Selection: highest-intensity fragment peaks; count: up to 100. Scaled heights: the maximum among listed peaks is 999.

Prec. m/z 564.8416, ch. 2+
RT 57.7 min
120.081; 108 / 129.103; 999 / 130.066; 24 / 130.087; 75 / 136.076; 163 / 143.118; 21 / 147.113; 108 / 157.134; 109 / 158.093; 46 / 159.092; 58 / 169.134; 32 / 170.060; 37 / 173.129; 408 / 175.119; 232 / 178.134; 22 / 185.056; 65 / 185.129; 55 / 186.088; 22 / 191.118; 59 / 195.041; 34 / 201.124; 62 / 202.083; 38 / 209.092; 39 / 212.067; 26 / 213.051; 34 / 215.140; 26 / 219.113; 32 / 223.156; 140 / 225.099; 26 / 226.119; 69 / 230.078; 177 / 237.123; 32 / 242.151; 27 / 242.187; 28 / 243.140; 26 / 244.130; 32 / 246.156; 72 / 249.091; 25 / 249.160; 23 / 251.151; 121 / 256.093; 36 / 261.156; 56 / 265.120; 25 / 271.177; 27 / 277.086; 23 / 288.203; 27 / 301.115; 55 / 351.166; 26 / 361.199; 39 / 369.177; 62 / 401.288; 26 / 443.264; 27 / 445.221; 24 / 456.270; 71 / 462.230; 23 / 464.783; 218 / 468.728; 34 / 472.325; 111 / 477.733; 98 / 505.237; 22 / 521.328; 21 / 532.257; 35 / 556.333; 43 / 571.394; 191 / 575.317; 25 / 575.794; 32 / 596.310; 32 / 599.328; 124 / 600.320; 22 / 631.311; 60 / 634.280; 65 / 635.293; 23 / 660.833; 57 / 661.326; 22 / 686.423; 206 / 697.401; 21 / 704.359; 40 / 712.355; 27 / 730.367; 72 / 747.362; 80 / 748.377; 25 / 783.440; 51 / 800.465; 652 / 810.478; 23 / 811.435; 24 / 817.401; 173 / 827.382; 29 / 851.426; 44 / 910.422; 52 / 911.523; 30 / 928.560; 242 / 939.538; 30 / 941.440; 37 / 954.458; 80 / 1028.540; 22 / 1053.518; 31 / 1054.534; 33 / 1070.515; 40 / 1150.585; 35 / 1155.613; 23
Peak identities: 175.12: y1 +R; 288.20: y2 +L; 401.29: y3 +L; 472.33: y4 +A; 571.39: y5 +V; 686.42: y6 +D; 800.47: y7 +N; 928.56: y8 +K; 464.78: y8++; 521.33: y9++ +L; 201.12: b2 +SL; 443.26: b4 +KN; 158.09: y1-NH3; 271.18: y2-NH3; 783.44: y7-NH3; 456.27: y8-NH3++; 173.13: a2; 556.33: p-NH3++
Best hit: SLKNDVALLR - 99%
Modifications: none | Mass error: +2.1 ppm | From protein: Phenoloxidase-activating factor 2 (733001, Q1HPQ5) | Protein positions: 233-242 | Neutral mass: 1127.669 Da
Probably co-isolated: DNAIEPVHSMPNVNR, 3+, precursor 564.94. Ions: 230.08: b2; 301.12: b3; 599.33: y5; 730.37: y6; 817.40: y7; 954.46: y8; 1150.59: y10

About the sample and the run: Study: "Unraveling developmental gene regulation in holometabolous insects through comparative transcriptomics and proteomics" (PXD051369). The sample originates from Bombyx mori. The sample: material: whole animal; time: pupa, day 3 post-pupation; stage: pupa. The proteins underwent trypsin digestion. The spectra come from Orbitrap Exploris 480, and fragmentation was by HCD.